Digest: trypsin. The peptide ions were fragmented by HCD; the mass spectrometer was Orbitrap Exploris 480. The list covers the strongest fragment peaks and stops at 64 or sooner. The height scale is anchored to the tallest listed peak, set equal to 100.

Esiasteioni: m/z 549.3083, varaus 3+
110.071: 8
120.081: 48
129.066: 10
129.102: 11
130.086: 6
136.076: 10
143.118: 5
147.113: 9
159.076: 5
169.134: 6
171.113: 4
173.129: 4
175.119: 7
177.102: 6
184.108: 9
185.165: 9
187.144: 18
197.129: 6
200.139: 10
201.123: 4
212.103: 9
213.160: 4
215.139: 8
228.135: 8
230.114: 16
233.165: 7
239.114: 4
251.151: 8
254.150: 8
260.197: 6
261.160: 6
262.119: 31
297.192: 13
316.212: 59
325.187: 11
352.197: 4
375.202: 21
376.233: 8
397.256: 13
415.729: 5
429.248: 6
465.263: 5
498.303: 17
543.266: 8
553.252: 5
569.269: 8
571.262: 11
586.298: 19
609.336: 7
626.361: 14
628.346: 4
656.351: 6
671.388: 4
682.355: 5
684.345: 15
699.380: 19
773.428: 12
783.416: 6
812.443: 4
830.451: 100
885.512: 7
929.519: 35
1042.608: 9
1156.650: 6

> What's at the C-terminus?
Lysine (K)

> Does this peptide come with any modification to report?
No, none.

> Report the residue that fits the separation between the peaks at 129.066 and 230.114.
Gap of 101.048 observed, consistent with residue mass 101.048 for threonine (T).

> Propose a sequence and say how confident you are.
1) AGTLFNLVGFQTHLK - 0.99

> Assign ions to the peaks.
110.07 is Imm-H | 120.08 is Imm-F | 129.07 is b2 | 129.10 is y1-H2O | 130.09 is y1-NH3 | 147.11 is y1 | 159.08 is int(GT) | 185.17 is int(LV-CO) | 187.14 is int(TL-CO) | 197.13 is int(TL-H2O) | 200.14 is int(NL-CO) | 212.10 is b3-H2O | 213.16 is int(LV) | 215.14 is int(TL) | 228.14 is int(NL) | 230.11 is b3 | 233.17 is int(LF-CO) | 239.11 is int(TH) | 251.15 is int(HL) | 260.20 is y2 | 261.16 is int(LF) | 262.12 is int(FN) | 325.19 is b4-H2O | 352.20 is int(THL) | 375.20 is int(LFN) | 397.26 is y3 | 415.73 is y7++ | 465.26 is y8++ | 498.30 is y4 | 586.30 is b6-H2O | 609.34 is y5-NH3 | 626.36 is y5 | 699.38 is b7-H2O | 773.43 is y6 | 812.44 is y7-H2O | 830.45 is y7 | 929.52 is y8 | 1042.61 is y9 | 1156.65 is y10

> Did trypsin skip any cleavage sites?
No.

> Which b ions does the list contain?
b2 and b3.

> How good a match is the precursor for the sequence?
The deviation from the calculated m/z of 549.3069 is +2.6 ppm.